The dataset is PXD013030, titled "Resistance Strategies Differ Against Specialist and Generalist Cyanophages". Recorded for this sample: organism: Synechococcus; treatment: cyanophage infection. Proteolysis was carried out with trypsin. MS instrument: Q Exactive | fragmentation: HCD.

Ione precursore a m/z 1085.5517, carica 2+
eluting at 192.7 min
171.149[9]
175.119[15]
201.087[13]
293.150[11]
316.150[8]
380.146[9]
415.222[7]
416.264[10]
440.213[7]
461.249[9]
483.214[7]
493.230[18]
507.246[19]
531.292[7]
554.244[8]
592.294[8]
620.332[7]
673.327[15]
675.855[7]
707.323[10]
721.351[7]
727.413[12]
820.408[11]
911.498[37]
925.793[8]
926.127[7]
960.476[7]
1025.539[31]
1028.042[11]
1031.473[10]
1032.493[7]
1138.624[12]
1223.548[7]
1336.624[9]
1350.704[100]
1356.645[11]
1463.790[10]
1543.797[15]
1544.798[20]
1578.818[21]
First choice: unidentified
Measured neutral mass: 2169.089 Da